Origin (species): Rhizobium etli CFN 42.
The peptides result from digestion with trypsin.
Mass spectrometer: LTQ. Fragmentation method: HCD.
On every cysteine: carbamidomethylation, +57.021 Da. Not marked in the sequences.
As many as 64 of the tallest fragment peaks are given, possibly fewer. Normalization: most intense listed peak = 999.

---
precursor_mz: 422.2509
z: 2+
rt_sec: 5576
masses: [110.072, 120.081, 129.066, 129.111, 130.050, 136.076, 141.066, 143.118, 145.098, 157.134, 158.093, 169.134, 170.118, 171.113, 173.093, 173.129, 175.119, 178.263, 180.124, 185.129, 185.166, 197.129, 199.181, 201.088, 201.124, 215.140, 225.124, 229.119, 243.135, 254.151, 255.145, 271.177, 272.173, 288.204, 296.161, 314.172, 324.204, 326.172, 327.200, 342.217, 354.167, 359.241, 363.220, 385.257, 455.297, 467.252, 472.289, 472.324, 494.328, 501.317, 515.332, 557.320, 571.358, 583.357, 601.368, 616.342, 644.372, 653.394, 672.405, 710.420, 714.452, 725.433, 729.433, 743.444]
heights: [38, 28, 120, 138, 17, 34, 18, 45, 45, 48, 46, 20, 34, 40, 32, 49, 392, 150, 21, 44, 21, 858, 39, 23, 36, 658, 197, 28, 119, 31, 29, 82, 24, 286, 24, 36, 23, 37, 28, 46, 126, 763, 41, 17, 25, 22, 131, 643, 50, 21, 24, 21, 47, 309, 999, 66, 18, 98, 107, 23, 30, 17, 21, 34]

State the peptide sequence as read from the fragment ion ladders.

At charge 2+, a precursor m/z of 422.2509 gives a neutral mass of 842.487 Da.

y ladder, read from the C-terminal end, beginning with water plus a proton (19.018):
y1 175.119: +156.101 = R
y2 288.204: +113.085 = L/I
y3 359.241: +71.037 = A
y4 472.324: +113.083 = L/I
y5 601.368: +129.044 = E
y6 714.452: +113.084 = L/I
The gap from the last y ion to the whole peptide (MH+) is 129.04, which corresponds to E

The peptide assignment is EIELALR, for which the calculated mass is 842.486 Da. The masses do not tell L from I, so that choice is not read from the ladders.

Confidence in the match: secure, 99%
Ion assignments: internal LA-CO (157.134) | y1-NH3 (158.093) | y1 (175.119) | internal LA (185.129) | a2 (215.140) | b2-H2O (225.124) | b2 (243.135) | y2-NH3 (271.177) | y2 (288.204) | internal ELA-H2O (296.161) | internal ELA (314.172) | y3-NH3 (342.217) | b3-H2O (354.167) | y3 (359.241) | y4-NH3 (455.297) | b4-H2O (467.252) | y4 (472.324) | y5-H2O (583.357) | y5 (601.368) | y6 (714.452)